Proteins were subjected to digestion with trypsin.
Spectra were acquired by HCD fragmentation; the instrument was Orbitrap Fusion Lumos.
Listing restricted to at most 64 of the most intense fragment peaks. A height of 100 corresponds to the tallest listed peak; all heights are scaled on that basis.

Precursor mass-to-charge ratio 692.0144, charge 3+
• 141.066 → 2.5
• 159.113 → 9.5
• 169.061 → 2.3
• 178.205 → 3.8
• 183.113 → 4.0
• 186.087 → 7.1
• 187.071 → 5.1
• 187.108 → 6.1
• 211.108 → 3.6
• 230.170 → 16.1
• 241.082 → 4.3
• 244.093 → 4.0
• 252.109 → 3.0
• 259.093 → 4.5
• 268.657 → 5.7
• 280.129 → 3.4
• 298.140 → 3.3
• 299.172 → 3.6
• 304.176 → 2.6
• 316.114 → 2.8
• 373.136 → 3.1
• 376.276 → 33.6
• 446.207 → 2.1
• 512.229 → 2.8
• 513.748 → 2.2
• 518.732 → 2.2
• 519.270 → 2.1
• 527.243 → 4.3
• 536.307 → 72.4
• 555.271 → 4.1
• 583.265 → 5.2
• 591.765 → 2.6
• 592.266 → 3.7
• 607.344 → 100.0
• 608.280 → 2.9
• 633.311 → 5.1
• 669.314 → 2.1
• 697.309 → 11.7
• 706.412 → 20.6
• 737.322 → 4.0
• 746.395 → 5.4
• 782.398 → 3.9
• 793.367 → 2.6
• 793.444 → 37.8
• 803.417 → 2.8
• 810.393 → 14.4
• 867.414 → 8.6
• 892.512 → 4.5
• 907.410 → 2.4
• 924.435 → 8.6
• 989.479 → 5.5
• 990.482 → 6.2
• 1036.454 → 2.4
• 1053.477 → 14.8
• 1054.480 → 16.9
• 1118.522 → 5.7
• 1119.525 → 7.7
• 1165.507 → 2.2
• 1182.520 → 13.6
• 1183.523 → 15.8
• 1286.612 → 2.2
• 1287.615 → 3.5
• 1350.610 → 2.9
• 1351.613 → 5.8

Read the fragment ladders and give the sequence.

Precursor neutral mass is 2073.021 Da (m/z 692.0144, charge state 3+).

The y ions, taken from the C-terminus, build up from water plus a proton (19.018):
y1 376.276: +357.258 = K(+229.16)
y2 536.307: +160.031 = C(+57.02)
y3 607.344: +71.037 = A
y4 706.412: +99.068 = V
y5 793.444: +87.032 = S
y6 892.512: +99.068 = V
The gap from the last y ion to the whole peptide (MH+) is 1181.52, which corresponds to a stretch that the mass alone does not identify

Starting from a proton (1.007), the b series reads from the N-terminus:
b2 186.087: +185.080 = a gap (could be A + N, or G + Q, in either order)
b3 299.172: +113.085 = L/I
b4 446.207: +147.035 = M(+15.99)
b5 583.265: +137.058 = H
b6 697.309: +114.044 = N
b7 810.393: +113.084 = L/I
b8 867.414: +57.021 = G
b9 924.435: +57.021 = G
b10 1053.477: +129.042 = E
b11 1182.520: +129.043 = E

From these steps alone: [gap 185.080]LM(+15.99)HNLGGEEVSVAC(+57.02)K(+229.16). L = Leu or Ile.

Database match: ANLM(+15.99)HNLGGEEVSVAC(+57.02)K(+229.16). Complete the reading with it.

185.080 = AN (calculated 185.080)
Its calculated mass is 2073.019 Da, and the precursor gives 2073.021.

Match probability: 99%
Peak annotations: 159.113 [internal VS-CO]; 169.061 [b2-NH3]; 186.087 [b2]; 187.071 [internal GE]; 187.108 [internal VS]; 230.170 [intact tag]; 241.082 [internal EE-H2O]; 244.093 [internal GGE]; 252.109 [internal HN]; 259.093 [internal EE]; 268.657 [y2++]; 299.172 [b3]; 304.176 [y3++]; 316.114 [internal GEE]; 373.136 [internal GGEE]; 376.276 [y1]; 446.207 [b4]; 512.229 [internal NLM(+15.99)H]; 518.732 [b10-NH3++]; 519.270 [b5-CH4SO]; 527.243 [b10++]; 536.307 [y2]; 555.271 [a5]; 583.265 [b5]; 591.765 [b11++]; 592.266 [b11++ 13C]; 607.344 [y3]; 633.311 [b6-CH4SO]; 669.314 [a6]; 697.309 [b6]; 706.412 [y4]; 746.395 [y12++]; 782.398 [a7]; 793.367 [b7-NH3]; 793.444 [y5]; 803.417 [b8-CH4SO]; 810.393 [b7]; 867.414 [b8]; 892.512 [y6]; 907.410 [b9-NH3]; 924.435 [b9]; 989.479 [b10-CH4SO]; 990.482 [b10-CH4SO 13C]; 1036.454 [b10-NH3]; 1053.477 [b10]; 1054.480 [b10 13C]; 1118.522 [b11-CH4SO]; 1119.525 [b11-CH4SO 13C]; 1182.520 [b11]; 1183.523 [b11 13C]; 1350.610 [b13-H2O]